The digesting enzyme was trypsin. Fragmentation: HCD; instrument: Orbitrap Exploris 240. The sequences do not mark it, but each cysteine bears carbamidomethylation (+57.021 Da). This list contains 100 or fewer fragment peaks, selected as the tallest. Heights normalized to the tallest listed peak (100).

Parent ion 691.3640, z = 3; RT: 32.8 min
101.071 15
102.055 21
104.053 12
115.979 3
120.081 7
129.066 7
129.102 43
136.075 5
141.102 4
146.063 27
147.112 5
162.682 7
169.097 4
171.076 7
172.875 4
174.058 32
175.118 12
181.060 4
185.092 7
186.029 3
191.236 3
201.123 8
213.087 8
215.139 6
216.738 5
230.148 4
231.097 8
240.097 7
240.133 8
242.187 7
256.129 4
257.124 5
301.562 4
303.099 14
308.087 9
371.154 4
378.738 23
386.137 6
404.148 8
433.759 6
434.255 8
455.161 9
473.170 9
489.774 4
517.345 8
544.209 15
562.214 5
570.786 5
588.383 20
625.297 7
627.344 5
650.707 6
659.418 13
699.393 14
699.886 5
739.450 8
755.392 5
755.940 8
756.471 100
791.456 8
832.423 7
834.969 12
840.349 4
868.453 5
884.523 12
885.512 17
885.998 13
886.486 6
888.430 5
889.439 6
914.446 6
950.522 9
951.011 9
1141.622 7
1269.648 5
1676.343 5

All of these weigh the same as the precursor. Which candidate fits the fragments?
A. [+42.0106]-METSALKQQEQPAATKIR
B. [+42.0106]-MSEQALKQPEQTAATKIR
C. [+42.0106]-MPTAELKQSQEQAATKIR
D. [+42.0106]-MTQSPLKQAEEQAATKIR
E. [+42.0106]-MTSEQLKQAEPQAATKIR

Choice A, [+42.0106]-METSALKQQEQPAATKIR. b and y ions matched to peaks: 16 for A, 5 for B, 5 for C, 5 for D and 7 for E.

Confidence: 99%
Assigned peaks: 101.071 (immonium Q) | 102.055 (immonium E) | 104.053 (immonium M) | 141.102 (internal PA-CO) | 146.063 (a1) | 169.097 (internal PA) | 174.058 (b1) | 175.118 (y1) | 213.087 (internal ET-H2O) | 230.148 (internal TK) | 231.097 (internal ET) | 240.133 (internal PAA) | 242.187 (internal LK) | 257.124 (internal QQ) | 303.099 (b2) | 378.738 (y7^2) | 386.137 (b3-H2O) | 404.148 (b3) | 433.759 (y8-H2O^2) | 434.255 (y8-NH3^2) | 473.170 (b4-H2O) | 517.345 (y4) | 544.209 (b5-H2O) | 562.214 (b5) | 588.383 (y5) | 659.418 (y6) | 699.393 (y12^2) | 739.450 (y7-NH3) | 755.940 (y13^2) | 756.471 (y7) | 791.456 (y14^2) | 834.969 (y15^2) | 884.523 (y8) | 1141.622 (y10)